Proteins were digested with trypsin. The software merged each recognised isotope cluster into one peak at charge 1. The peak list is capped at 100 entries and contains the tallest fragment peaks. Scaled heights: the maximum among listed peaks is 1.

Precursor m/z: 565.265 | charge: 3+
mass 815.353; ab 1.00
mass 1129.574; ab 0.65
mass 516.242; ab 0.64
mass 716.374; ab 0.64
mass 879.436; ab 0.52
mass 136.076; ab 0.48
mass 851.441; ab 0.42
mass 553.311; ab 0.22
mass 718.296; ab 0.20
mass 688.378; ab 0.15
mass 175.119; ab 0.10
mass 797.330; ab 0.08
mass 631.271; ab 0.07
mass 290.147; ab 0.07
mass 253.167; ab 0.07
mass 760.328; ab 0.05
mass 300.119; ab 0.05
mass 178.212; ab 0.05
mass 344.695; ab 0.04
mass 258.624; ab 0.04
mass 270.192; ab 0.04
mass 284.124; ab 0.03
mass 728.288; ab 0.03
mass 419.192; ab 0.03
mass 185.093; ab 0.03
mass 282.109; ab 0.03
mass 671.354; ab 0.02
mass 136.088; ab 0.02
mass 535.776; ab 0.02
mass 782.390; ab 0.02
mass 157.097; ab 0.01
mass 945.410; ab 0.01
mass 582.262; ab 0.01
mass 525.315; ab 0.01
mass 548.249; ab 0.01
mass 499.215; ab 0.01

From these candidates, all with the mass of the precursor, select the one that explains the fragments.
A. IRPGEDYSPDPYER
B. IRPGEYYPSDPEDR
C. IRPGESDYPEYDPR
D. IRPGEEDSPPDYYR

Option B. b and y ions matched in the spectrum: 4 for A, 13 for B, 4 for C and 4 for D.

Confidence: 0.99
Explained peaks:
136.076	imm Y
157.097	int. PS-CO
175.119	y1+
185.093	int. PS
253.167	b2-NH3+
258.624	y4++
270.192	b2+
282.109	int. PSD-H2O
284.124	int. PGE
290.147	y2+
300.119	int. PSD
419.192	y3+
499.215	y4-NH3+
516.242	y4+
525.315	a5+
553.311	b5+
631.271	y5+
688.378	a6+
716.374	b6+
718.296	y6+
760.328	b13++
797.330	y7-H2O+
815.353	y7+
851.441	a7+
879.436	b7+